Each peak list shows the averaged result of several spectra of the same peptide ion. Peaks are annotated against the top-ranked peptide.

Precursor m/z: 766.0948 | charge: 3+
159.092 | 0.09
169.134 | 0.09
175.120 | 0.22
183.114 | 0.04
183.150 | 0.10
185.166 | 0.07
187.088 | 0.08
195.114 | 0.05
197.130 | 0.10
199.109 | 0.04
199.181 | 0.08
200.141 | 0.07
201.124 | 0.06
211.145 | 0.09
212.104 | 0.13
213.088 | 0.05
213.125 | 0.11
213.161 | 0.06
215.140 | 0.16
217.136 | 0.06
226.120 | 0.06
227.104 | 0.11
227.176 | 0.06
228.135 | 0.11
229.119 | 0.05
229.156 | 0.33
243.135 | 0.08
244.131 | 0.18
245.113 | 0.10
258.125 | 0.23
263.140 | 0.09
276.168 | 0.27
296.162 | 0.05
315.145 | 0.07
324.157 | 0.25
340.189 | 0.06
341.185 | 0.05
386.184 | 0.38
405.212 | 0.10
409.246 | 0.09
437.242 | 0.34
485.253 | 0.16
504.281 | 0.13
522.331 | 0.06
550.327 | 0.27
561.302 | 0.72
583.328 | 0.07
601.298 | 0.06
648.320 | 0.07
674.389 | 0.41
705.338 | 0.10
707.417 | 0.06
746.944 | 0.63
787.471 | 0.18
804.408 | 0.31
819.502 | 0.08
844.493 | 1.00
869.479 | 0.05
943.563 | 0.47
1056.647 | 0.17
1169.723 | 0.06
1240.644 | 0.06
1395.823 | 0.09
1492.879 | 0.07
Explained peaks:
y1 +R	175.12
y2 +T	276.17
y3 +E	405.21
y4 +V	504.28
y5 +G	561.30
y6 +I	674.39
y7 +I	787.47
y8 +G	844.49
y9 +V	943.56
y10 +I	1056.65
y11 +I	1169.72
y13 +PE	1395.82
y14 +P	1492.88
y14(2+)	746.94
b2 +AW	258.13
b3 +Q	386.18
b4 +V	485.25
b5 +Y	648.32
b6 +G	705.34
b7 +V	804.41
b11	1240.64
y4-NH3(2+)	244.13
VP-CO internal	169.13
IV-CO internal	185.17
PP internal	195.11
VP internal	197.13
PE-CO internal	199.11
II-CO internal	199.18
QV-CO internal	200.14
VE-CO internal	201.12
IV internal	213.16
EI-CO internal	215.14
PE internal	227.10
II internal	227.18
QV internal	228.14
VE internal	229.12
EI internal	243.14
VY internal	263.14
WQ internal	315.15
PPE internal	324.16
PEI internal	340.19
PPEI internal	437.24
PPEII internal	550.33
imm(W)	159.09
Sequence: AWQVYGVPPEIIVGIIGVETR 0.99
Modifications: none
Formula: C108H170N26O29
Share of listed intensity explained: 83%
Bonds covered: 18 of 20
From protein: Membrane-bound lytic murein transglycosylase B (mltB, P41052)
Taxon: Escherichia coli
Order not fixed by the main ion series: A1-W2, P9-E10

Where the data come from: The sample comes from Escherichia coli. The experiment used HCD for fragmentation.